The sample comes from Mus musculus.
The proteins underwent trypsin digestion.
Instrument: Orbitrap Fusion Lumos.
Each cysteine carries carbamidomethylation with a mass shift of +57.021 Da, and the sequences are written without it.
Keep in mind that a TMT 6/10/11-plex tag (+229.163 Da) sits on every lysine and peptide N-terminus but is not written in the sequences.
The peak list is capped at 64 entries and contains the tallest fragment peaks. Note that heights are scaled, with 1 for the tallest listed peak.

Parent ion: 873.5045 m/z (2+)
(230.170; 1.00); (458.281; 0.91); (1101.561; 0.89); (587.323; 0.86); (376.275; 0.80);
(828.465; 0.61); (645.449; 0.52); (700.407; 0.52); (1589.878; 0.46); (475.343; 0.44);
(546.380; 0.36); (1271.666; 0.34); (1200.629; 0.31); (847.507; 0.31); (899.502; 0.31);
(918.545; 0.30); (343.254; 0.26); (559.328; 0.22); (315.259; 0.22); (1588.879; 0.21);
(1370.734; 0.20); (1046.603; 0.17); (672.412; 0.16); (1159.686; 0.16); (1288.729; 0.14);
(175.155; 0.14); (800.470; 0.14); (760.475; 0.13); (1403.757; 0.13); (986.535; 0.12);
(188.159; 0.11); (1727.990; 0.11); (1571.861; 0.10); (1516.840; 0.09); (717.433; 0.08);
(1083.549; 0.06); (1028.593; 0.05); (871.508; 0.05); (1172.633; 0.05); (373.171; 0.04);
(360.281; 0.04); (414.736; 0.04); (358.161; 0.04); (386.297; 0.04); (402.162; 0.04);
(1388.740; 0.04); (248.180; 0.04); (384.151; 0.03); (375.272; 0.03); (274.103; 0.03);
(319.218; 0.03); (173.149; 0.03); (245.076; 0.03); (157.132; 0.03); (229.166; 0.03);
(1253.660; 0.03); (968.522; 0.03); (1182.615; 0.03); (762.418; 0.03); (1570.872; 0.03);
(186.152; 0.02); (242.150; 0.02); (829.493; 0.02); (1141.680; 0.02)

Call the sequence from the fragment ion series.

A neutral mass of 1744.994 Da follows from the precursor at m/z 873.5045 with charge 2+.

y series, read from the C-terminus, starting from water plus a proton (19.018):
y1 376.275: +357.257 = K(+229.16)
y2 475.343: +99.068 = V
y3 546.380: +71.037 = A
y4 645.449: +99.069 = V
y5 760.475: +115.026 = D
y6 847.507: +87.032 = S
y7 918.545: +71.038 = A
y8 1046.603: +128.058 = Q
y9 1159.686: +113.083 = L/I
y10 1288.729: +129.043 = E
y11 1403.757: +115.028 = D
Final y -> MH+: 342.24 = L/I with the terminal +229.16

b ions: N-terminus first, starting mass one proton (1.007):
b1 343.254: +342.247 = L/I with the terminal +229.16
b2 458.281: +115.027 = D
b3 587.323: +129.042 = E
b4 700.407: +113.084 = L/I
b5 828.465: +128.058 = Q
b6 899.502: +71.037 = A
b7 986.535: +87.033 = S
b8 1101.561: +115.026 = D
b9 1200.629: +99.068 = V
b10 1271.666: +71.037 = A
b11 1370.734: +99.068 = V
Gap from the last b ion to MH+ - H2O: 357.26 = K(+229.16)

LDELQASDVAVK is the matched peptide, and its calculated mass is 1744.998 Da. The masses do not tell L from I, so that choice is not read from the ladders.

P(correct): 99%
Labelled peaks: {"376.275": "y1", "475.343": "y2", "546.380": "y3", "645.449": "y4", "760.475": "y5", "847.507": "y6", "918.545": "y7", "1046.603": "y8", "1159.686": "y9", "1288.729": "y10", "1403.757": "y11", "343.254": "b1", "458.281": "b2", "587.323": "b3", "700.407": "b4", "828.465": "b5", "899.502": "b6", "986.535": "b7", "1101.561": "b8", "1200.629": "b9", "1271.666": "b10", "1370.734": "b11", "829.493": "y6-H2O", "1028.593": "y8-H2O", "1141.680": "y9-H2O", "968.522": "b7-H2O", "1083.549": "b8-H2O", "1182.615": "b9-H2O", "1253.660": "b10-H2O", "315.259": "a1", "559.328": "a3", "672.412": "a4", "800.470": "a5", "871.508": "a6", "1172.633": "a9", "242.150": "LQ internal", "245.076": "DE internal", "274.103": "ASD internal", "358.161": "DEL internal", "373.171": "ASDV internal", "402.162": "QASD internal", "230.170": "cleaved tag"}